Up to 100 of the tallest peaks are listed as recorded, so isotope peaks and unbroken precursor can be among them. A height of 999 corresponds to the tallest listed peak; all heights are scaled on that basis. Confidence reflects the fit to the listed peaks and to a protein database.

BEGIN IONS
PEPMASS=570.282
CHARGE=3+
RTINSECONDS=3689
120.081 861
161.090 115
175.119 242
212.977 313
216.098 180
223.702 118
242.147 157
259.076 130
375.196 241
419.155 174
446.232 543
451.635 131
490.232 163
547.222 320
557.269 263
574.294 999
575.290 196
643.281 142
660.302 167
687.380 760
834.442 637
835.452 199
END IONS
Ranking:
  QM[+15.9949]E[+14.0157]QISQFLQAAER, probability 0.90
Theoretical neutral mass: 1707.8250 Da
Matched intensity: 85%
Cleavages seen: 9 of 13
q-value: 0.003
From protein: Transgelin-2 (TAGLN2, Q5E9F5)
Position in protein: 89-102
Order not shown by the fragments: Q1-E3, S6-Q7, A12-E13
Fragment ions: 175.119 (y1 +R), 375.196 (y3 +AE), 446.232 (y4 +A), 574.294 (y5 +Q), 687.380 (y6 +L), 834.442 (y7 +F), 419.155 (b3 +QM[+15.9949]E[+14.0157]), 547.222 (b4 +Q), 660.302 (b5 +I), 557.269 (y5-NH3), 259.076 (b2-NH3), 643.281 (b5-NH3), 216.098 (internal-SQ), 242.147 (internal-QI), 120.081 (imm F), 835.452 (y7 iso1)

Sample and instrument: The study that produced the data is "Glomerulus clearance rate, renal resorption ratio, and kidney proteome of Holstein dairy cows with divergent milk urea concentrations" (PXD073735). Species of origin: Bos taurus. The sample: strain: German Holstein; material: kidney cortex and medulla; medium: total mixed ration, 15% crude protein. Peptides were generated by digestion with trypsin. Tandem mass spectra were obtained on Q Exactive HF.